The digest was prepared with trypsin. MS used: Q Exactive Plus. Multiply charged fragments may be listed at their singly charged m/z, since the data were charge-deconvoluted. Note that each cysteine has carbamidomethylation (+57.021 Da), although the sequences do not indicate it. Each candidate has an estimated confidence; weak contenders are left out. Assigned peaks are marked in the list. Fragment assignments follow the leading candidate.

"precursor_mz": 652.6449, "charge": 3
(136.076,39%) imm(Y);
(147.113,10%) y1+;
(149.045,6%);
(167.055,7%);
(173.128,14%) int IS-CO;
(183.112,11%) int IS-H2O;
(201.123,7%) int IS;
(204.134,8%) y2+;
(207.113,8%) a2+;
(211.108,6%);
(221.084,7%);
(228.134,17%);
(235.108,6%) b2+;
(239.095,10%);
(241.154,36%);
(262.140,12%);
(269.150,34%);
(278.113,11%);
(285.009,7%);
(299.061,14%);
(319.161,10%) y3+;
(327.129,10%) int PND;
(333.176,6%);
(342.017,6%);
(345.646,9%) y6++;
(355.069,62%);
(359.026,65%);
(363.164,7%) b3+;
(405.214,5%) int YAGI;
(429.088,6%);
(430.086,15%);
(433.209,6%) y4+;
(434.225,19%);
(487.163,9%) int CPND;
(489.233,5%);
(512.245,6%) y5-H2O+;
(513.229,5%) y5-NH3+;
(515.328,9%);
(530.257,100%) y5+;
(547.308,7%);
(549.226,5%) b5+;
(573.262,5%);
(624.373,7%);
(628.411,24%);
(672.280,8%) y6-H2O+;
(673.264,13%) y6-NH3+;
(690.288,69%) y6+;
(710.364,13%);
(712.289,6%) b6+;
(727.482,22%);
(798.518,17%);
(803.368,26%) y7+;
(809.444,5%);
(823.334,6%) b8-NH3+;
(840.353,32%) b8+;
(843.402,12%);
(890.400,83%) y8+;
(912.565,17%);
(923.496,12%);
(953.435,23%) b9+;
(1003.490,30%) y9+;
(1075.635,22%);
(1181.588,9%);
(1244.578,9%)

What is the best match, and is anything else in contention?
YAQGEYAGIISICPNDGK - firm, 99%

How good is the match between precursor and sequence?
Compared with the calculated m/z (652.6438), the error amounts to +1.7 ppm.